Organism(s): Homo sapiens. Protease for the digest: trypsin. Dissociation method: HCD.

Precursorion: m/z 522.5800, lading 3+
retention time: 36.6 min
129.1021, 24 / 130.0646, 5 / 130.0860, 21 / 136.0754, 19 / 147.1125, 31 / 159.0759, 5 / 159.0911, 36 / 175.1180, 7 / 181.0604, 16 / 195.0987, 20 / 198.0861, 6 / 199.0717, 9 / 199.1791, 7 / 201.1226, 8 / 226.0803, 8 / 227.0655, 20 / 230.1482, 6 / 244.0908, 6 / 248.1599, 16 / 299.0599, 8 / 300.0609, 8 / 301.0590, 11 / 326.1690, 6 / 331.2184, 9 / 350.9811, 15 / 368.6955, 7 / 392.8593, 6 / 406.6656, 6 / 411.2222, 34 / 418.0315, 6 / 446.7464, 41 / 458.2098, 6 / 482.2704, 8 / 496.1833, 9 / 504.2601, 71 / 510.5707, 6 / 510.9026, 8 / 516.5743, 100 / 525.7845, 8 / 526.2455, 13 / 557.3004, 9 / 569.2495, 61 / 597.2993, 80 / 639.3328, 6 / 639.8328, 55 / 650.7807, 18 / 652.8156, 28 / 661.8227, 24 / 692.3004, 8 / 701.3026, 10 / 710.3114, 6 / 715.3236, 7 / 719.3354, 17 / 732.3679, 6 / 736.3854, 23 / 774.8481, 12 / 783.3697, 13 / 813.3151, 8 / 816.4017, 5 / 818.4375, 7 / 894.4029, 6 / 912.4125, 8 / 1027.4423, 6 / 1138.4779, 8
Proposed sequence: QDEWDRPLDYTK, 0.99
Mods: none
Molecular formula: C69H100N18O24
Theoretical neutral mass: 1564.7158 Da
Precursor mass error: +1.5 ppm
Intensity explained: 70%
Neutral mass: 1564.718 Da
Order taken from the database: none
Annotated peaks: y1-H2O = 129.1021, y1-NH3 = 130.0860, immonium Y = 136.0754, y1 = 147.1125, immonium W = 159.0911, b2-H2O = 226.0803, b2-NH3 = 227.0655, y2-H2O = 230.1482, b2 = 244.0908, y2 = 248.1599, internal PLD = 326.1690, y6++ = 368.6955, b6-H2O++ = 406.6656, y3 = 411.2222, y7++ = 446.7464, internal WDR = 458.2098, internal DRPL = 482.2704, y8++ = 504.2601, prec-H2O+++ = 516.5743, y4 = 526.2455, b9-H2O++ = 569.2495, y9++ = 597.2993, y5 = 639.3328, b10-H2O++ = 650.7807, y10-H2O++ = 652.8156, y10++ = 661.8227, b11-H2O++ = 701.3026, b11++ = 710.3114, y11++ = 719.3354, y6 = 736.3854, b6-NH3 = 813.3151, b9-NH3 = 1138.4779